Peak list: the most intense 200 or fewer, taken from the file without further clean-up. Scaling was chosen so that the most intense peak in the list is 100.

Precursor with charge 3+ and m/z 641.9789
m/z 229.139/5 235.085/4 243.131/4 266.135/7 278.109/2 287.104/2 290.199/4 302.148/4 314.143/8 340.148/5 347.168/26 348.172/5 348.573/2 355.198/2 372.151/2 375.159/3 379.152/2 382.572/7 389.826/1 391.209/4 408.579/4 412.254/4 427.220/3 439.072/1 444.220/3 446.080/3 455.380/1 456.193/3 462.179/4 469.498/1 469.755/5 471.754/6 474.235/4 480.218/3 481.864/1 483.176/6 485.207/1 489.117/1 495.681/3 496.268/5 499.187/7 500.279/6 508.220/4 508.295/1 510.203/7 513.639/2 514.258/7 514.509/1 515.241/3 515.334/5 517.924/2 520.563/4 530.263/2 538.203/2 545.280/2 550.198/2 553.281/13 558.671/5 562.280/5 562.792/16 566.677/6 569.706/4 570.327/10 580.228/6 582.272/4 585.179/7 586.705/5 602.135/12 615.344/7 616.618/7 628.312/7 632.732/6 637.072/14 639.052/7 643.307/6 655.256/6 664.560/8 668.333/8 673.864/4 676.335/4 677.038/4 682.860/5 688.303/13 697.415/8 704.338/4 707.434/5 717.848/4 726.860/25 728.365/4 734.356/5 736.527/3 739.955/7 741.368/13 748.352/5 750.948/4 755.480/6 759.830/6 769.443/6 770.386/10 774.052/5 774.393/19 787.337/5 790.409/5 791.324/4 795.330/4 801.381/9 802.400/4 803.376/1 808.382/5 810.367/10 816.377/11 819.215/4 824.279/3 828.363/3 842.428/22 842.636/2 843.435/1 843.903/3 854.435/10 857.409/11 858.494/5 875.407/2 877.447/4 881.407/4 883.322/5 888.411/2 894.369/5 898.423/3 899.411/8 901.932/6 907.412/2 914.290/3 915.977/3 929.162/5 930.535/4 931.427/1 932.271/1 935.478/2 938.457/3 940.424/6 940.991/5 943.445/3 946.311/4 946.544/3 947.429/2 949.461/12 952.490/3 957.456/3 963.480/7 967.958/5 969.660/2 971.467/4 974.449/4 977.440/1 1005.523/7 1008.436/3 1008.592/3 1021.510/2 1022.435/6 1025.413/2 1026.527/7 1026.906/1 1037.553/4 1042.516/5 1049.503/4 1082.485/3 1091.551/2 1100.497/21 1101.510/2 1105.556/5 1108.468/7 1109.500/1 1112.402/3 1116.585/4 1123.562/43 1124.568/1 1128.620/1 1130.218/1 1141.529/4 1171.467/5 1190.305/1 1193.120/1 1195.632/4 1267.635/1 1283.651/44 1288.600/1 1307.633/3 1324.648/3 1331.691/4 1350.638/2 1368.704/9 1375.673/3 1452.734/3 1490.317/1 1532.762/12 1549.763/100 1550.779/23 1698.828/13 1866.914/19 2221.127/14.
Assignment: GAT(-h2o)YPSEIPKEDSTTFAK
Confidence in the match: 0.35
Not ruled out: n/a
Precursor neutral mass: 1922.915 Da
Marked peaks: internal PKE 355.198 | b4 375.159 | internal PSEI 427.220 | y10-H2O²⁺ 553.281 | y10²⁺ 562.280 | b7 688.303 | y13-H2O²⁺ 717.848 | y13²⁺ 726.860 | b8 801.381 | b9 898.423 | b10 1026.527 | y10-H2O 1105.556 | y10 1123.562 | y10 iso1 1124.568 | y13 1452.734 | y14-NH3 1532.762 | y14 1549.763 | y14 iso1 1550.779 | y17 1866.914

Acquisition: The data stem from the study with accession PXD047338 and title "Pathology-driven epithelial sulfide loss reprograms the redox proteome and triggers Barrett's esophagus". The specimen is from Homo sapiens. Conditions of this sample: material: esophageal biopsy. Proteolysis: trypsin. Measurements were performed with timsTOF Pro 2 as the instrument.